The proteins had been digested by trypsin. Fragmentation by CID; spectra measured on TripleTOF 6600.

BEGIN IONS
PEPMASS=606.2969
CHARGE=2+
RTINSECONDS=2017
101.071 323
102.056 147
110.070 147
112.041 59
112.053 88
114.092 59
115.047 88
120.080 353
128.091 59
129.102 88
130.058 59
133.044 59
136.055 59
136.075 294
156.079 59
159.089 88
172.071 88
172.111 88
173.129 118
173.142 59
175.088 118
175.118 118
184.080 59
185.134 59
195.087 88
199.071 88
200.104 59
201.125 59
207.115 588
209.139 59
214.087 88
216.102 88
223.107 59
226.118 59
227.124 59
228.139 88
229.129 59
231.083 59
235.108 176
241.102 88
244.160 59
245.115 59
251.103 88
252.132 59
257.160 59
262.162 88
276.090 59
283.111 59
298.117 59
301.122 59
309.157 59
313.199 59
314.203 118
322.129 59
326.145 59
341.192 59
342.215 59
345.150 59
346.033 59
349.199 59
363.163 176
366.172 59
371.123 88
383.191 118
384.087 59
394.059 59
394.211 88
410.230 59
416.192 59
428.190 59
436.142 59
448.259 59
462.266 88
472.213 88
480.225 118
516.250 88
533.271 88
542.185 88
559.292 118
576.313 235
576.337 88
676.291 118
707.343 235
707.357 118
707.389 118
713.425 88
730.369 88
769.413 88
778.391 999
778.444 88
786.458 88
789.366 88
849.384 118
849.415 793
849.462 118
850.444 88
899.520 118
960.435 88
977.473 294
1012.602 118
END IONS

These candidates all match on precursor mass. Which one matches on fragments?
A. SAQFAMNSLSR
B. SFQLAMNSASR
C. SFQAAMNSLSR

SFQAAMNSLSR, candidate C. Match counts for b and y ions: 5 for A, 5 for B and 9 for C.

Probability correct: 99%
Peak annotations: 778.391 (y7); 849.415 (y8); 207.115 (a2); 120.080 (immonium F); 101.071 (immonium Q); 977.473 (y9); 576.313 (y5); 235.108 (b2); 363.163 (b3); 175.118 (y1); 559.292 (y5-NH3); 707.357 (y6); 462.266 (y4); 345.150 (b3-H2O); 416.192 (b4-H2O)